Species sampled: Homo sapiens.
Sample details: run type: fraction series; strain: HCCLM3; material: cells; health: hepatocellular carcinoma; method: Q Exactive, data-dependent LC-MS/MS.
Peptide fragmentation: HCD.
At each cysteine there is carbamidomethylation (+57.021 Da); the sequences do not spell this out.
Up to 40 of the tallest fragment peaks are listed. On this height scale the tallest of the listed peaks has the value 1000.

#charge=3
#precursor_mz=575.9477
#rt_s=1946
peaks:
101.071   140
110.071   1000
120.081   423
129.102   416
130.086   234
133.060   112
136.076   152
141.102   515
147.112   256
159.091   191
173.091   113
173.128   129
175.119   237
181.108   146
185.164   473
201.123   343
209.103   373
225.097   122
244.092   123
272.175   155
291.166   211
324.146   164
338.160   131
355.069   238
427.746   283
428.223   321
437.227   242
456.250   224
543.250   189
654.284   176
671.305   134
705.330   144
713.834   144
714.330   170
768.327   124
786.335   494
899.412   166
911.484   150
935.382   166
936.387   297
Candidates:
#1 IWHAFTALDQDHSGK (0.99)
Modified residues: none; Precursor mass error: -3.4 ppm; Intensity explained: 65%; Backbone bonds with an ion: 9 of 14; Source protein: Switch-associated protein 70 (SWAP70, Q9UH65); Residues: 12-26; Precursor neutral mass: 1724.821 Da
Matched peaks: Imm-Q = 101.071, Imm-H = 110.071, Imm-F = 120.081, y1-18 = 129.102, y1-17 = 130.086, y1 = 147.112, Imm-W = 159.091, int TA = 173.091, int HA-28 = 181.108, int HA = 209.103, int HS = 225.097, int DQ = 244.092, a2 = 272.175, y3 = 291.166, int WH = 324.146, y4 = 428.223, b3 = 437.227, y5 = 543.250, y6-17 = 654.284, y6 = 671.305, y13-17^2 = 705.330, y13^2 = 713.834, y13^2 M+1 = 714.330, y7-18 = 768.327, y7 = 786.335, y8 = 899.412